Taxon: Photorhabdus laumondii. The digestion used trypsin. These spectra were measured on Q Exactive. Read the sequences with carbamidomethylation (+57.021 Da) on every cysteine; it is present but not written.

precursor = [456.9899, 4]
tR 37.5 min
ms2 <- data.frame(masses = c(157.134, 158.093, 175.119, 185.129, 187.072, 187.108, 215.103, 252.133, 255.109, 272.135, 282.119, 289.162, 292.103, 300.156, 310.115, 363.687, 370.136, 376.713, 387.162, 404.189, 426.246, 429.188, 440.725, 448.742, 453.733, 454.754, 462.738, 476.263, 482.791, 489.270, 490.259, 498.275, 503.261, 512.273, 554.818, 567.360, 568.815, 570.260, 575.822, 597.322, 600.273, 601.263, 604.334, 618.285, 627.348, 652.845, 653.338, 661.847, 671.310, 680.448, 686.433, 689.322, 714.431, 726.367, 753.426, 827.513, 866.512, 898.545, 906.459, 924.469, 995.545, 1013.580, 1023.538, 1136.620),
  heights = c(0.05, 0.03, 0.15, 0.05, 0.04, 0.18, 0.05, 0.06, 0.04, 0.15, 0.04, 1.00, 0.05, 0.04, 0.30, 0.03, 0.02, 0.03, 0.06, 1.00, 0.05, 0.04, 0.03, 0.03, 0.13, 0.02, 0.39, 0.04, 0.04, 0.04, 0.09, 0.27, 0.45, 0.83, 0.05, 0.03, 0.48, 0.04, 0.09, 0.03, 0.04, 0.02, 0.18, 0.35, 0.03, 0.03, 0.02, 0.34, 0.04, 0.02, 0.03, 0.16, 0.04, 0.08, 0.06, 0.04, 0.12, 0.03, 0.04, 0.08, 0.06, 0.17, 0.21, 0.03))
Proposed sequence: DGHFLRPTVLADVDNR
Assignment confidence: 99%
Monoisotopic mass: 1823.9278 Da
Share of listed intensity explained: 83%
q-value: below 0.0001
Source protein: 5-carboxymethyl-2-hydroxymuconate semialdehyde dehydrogenase (hpaE, A0A6L9JJ76)
Protein's organism: Photorhabdus laumondii
Residues the ladder does not order: D1-H3, F4-R6, P7-T8
Assignments: y2 at 289.162 | y3 at 404.189 | b9++ at 512.273 | b10++ at 568.815 | y4 at 503.261 | b8++ at 462.738 | y5 at 618.285 | b12++ at 661.847 | b3 at 310.115 | b9 at 1023.538 | internal DV-CO at 187.108 | b11++ at 604.334 | y6 at 689.322 | y2-NH3 at 272.135 | y1 at 175.119 | b8-H2O++ at 453.733 | b8 at 924.469 | b6 at 726.367 | y3-NH3 at 387.162 | y4++ at 252.133 | a9 at 995.545 | internal LA-CO at 157.134 | internal DV at 215.103 | b3-H2O at 292.103 | internal LA at 185.129 | internal AD at 187.072 | internal LAD at 300.156 | y5-H2O at 600.273 | y6-H2O at 671.310 | a3 at 282.119 | b8-H2O at 906.459 | internal PTVLAD at 597.322 | b6++ at 363.687 | y1-NH3 at 158.093 | b12-H2O++ at 652.845 | b10 at 1136.620 | y5-NH3 at 601.263 | b12-NH3++ at 653.338